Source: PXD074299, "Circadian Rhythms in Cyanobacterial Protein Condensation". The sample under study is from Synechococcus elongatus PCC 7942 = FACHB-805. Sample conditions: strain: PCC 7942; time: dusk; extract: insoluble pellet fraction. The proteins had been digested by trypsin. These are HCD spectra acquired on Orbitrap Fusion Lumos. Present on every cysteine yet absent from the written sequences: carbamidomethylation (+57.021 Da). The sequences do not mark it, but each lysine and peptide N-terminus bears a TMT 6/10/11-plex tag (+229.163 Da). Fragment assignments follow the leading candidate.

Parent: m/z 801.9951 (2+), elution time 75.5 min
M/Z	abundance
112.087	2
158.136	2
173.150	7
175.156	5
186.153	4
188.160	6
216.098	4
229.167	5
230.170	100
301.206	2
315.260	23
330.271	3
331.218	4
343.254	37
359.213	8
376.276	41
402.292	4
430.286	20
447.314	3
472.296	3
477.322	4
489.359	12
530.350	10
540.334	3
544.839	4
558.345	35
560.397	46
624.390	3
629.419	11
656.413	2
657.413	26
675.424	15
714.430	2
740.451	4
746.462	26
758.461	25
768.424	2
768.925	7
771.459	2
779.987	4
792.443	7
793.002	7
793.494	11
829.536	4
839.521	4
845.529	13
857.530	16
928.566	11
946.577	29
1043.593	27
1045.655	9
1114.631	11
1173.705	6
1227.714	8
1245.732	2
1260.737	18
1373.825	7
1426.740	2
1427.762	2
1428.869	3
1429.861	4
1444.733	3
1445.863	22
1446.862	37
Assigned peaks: y1+ 376.276, y2+ 489.359, y3+ 560.397, y4+ 675.424, y5+ 746.462, y6+ 845.529, y7+ 946.577, y8+ 1045.655, y9+ 1173.705, y10+ 1260.737, b1+ 343.254, b2+ 430.286, b3+ 558.345, b4+ 657.413, b5+ 758.461, b6+ 857.530, b7+ 928.566, b8+ 1043.593, b9+ 1114.631, b10+ 1227.714, b3-H2O+ 540.334, b5-H2O+ 740.451, b6-H2O+ 839.521, a1+ 315.260, a2+ 402.292, a3+ 530.350, a4+ 629.419, a6+ 829.536, int. SQ 216.098, whole tag 230.170
Likeliest peptide: LSQVTVADALK
Confidence: 0.99
Modifications: only the fixed ones; Molecular formula: C66[13C]8H129N15[15N]2O21; Calculated mass: 1601.9758 Da; Protein: 1-deoxy-D-xylulose 5-phosphate reductoisomerase (dxr, Q31N26); Location: 198-208; Species: Synechococcus elongatus